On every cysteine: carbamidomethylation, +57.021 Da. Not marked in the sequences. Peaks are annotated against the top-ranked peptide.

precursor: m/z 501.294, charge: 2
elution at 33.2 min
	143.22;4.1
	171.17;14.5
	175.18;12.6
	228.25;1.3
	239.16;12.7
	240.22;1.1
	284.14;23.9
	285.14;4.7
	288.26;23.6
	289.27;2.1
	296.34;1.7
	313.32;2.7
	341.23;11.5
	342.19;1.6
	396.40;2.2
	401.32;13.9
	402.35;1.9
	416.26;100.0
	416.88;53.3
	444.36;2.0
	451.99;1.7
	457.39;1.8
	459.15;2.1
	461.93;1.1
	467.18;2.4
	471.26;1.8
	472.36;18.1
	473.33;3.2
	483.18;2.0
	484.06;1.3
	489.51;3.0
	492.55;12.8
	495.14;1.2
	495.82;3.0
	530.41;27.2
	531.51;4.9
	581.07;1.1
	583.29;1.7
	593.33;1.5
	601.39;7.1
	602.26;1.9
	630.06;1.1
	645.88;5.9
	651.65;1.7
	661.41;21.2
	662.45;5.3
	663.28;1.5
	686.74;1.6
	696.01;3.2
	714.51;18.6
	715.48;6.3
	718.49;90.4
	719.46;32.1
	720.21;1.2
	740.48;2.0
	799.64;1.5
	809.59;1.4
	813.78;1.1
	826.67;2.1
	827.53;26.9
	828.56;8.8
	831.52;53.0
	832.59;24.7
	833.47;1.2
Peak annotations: 175.18 -> y1; 288.26 -> y2; 401.32 -> y3; 530.41 -> y4; 661.41 -> y5; 718.49 -> y6; 831.52 -> y7; 416.26 -> y7^2+; 171.17 -> b2; 284.14 -> b3; 341.23 -> b4; 472.36 -> b5; 601.39 -> b6; 714.51 -> b7; 827.53 -> b8; 143.22 -> a2; 313.32 -> a4; 444.36 -> a5; 492.55 -> parent-H2O^2+; 402.35 -> y3 isotope; 473.33 -> b5 isotope; 531.51 -> y4 isotope; 602.26 -> b6 isotope; 662.45 -> y5 isotope; 715.48 -> b7 isotope; 719.46 -> y6 isotope; 828.56 -> b8 isotope; 832.59 -> y7 isotope
Top candidate: GILGMELIR
Estimated confidence: 99%
Mods: none; Molecular formula: C44H80N12O12S; Matched intensity: 81%; Precursor neutral mass: 1000.573 Da

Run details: Sample: Eubacterium limosum. Proteome of Eubacterium limosum grown on gamma-butyrobetaine to identify enzymes for its demethylation. Four biological replicate cultures were analyzed; comparison to lactate-grown cells comes from earlier datasets. The sample: strain: ATCC 8486; genome: CP019962.1; material: cells; treatment: gamma-butyrobetaine as growth substrate; dose: 50 mM; medium: defined anaerobic low salt medium. The sample was digested using trypsin. Acquisition was done on Orbitrap Fusion. Fragment m/z values are accurate only to about 0.5.